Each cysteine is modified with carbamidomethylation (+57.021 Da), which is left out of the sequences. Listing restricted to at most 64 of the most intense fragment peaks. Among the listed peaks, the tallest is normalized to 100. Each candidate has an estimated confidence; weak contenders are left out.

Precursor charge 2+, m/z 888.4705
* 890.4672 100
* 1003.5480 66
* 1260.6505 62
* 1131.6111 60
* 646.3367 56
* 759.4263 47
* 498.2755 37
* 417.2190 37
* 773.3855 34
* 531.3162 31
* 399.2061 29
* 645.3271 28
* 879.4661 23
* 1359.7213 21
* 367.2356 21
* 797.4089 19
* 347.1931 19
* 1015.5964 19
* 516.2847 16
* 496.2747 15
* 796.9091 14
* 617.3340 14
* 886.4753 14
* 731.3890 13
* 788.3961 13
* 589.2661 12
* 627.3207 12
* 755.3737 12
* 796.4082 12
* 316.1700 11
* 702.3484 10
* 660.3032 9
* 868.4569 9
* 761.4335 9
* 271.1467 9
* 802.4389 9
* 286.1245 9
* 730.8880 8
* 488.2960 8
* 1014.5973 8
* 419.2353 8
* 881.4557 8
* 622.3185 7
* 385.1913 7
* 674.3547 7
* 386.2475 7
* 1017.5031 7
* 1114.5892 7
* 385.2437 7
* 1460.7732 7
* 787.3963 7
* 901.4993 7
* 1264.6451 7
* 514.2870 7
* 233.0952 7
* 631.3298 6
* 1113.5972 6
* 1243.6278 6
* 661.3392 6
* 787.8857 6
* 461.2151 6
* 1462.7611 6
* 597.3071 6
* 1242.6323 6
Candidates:
#1 LAMTVEQLMLDLAAEK (0.99)
Monoisotopic mass: 1774.9209 Da
Error: +3.1 ppm
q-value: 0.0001
Observed mass: 1774.926 Da
Peak labels:
233.0952	internal-MT
316.1700	b3
347.1931	y3
399.2061	b4-H2O
417.2190	b4
498.2755	b5-H2O
514.2870	y5-NH3
516.2847	b5
531.3162	y5
617.3340	a6
622.3185	y11-NH3++
627.3207	b6-H2O
645.3271	b6
646.3367	y6
730.8880	y13++
731.3890	y13++ isotope
755.3737	b7-H2O
759.4263	y7
773.3855	b7
787.3963	y14-H2O++
787.8857	y14-NH3++
796.4082	y14++
796.9091	y14++ isotope
797.4089	y14++ 2nd isotope
868.4569	b8-H2O
879.4661	precursor-H2O++
886.4753	b8
890.4672	y8
1003.5480	y9
1017.5031	b9
1113.5972	y10-H2O
1114.5892	y10-NH3
1131.6111	y10
1242.6323	y11-H2O
1243.6278	y11-NH3
1260.6505	y11
1359.7213	y12
1460.7732	y13

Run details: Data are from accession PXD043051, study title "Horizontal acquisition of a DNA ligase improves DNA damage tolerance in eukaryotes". The biological source of the sample is Adineta vaga. The sample: material: whole animal soluble protein extract. Cleavage enzyme: trypsin. Tandem mass spectra were obtained on timsTOF Pro.